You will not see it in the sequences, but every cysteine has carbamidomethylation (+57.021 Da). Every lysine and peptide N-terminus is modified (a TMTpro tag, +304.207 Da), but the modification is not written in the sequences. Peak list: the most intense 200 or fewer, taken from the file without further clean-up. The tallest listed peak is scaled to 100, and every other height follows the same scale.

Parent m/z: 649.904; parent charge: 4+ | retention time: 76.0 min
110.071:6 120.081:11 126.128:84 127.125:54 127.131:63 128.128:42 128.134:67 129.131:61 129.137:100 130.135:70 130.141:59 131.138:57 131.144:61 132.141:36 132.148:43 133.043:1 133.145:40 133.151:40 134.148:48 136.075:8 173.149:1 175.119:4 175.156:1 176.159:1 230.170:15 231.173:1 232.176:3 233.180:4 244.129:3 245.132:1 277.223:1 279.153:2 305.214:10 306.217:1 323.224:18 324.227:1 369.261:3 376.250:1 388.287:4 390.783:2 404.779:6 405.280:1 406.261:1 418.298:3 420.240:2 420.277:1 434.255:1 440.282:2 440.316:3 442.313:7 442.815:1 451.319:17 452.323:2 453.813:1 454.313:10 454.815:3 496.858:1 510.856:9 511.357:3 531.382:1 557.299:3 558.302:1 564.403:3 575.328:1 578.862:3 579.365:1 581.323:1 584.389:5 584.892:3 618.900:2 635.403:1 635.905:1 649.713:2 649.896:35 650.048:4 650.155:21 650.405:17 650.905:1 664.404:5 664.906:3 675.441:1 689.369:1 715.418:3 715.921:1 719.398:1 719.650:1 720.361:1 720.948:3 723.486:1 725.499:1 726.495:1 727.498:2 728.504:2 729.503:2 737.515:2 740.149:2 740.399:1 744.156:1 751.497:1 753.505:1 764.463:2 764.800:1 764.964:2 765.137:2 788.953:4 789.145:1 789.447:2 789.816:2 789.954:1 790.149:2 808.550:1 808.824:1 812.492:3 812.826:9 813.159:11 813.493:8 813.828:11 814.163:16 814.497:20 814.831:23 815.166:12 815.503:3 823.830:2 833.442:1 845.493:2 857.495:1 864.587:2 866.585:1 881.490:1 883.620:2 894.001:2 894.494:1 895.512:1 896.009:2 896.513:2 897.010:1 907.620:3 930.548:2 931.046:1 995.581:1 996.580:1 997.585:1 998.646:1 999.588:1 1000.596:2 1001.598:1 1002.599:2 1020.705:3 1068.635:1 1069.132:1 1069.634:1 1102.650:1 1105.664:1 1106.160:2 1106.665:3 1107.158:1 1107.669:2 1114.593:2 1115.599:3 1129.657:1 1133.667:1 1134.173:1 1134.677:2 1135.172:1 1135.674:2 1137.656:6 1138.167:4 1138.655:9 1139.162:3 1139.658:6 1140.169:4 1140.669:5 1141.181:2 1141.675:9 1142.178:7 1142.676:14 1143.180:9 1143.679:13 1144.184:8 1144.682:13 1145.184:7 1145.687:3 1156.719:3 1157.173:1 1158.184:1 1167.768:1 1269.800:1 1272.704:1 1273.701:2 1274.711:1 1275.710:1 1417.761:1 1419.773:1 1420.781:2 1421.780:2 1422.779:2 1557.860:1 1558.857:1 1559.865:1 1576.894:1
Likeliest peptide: KAVIFCLSADKK
Confidence in the match: firm
Mods: only the fixed ones; Explained intensity: 67%; Bonds covered: 11 of 11; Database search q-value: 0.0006
Fragment matches: reporter 129.137, reporter 126.128, reporter 130.135, reporter 128.134, reporter 127.131, reporter 129.131, reporter 131.144, reporter 130.141, reporter 131.138, reporter 127.125, reporter 134.148, reporter 132.148, reporter 128.128, reporter 133.151, reporter 133.145, reporter 132.141, y(1) 451.319, imm(F) 120.081, b(3)++ 454.313, whole tag 305.214, b(4)++ 510.856, y(2)++ 442.313, b(2)++ 404.779, b(6)++ 664.404, b(5)++ 584.389, y(8)++ 788.953, b(4)++ 13C 511.357, b(6)++ 13C 664.906, b(3)++ 13C 454.815, y(5)++ 578.862, b(1)++ 369.261, b(7)++ 720.948, b(4) 1020.705, b(3) 907.620, y(5) 1156.719, b(5)++ 13C 584.892, y(7)++ 715.418, y(1) 13C 452.323, y(9)++ 845.493, y(8)++ 13C 789.447, y(2) 883.620, b(8)++ 764.463, y(11)++ 930.548, b(8)++ 13C 764.964, b(1) 737.515, y(2)-NH3 866.585, b(5) 1167.768, y(6)++ 635.403, y(8)-NH3 1559.865, y(11)++ 13C 931.046, b(2) 808.550, y(2)++ 13C 442.815, whole tag 13C 306.217, y(7)++ 13C 715.921, y(6) 1269.800, y(3) 998.646, b(10)++ 857.495, y(8) 1576.894, y(8)++ 13C2 789.954, b(2)++ 13C 405.280, imm(C(cam)) 133.043, y(5)++ 13C 579.365, y(6)++ 13C 635.905

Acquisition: Taxonomy: Homo sapiens. The proteins underwent trypsin digestion. The spectra come from Orbitrap Exploris 480, and fragmentation was by HCD.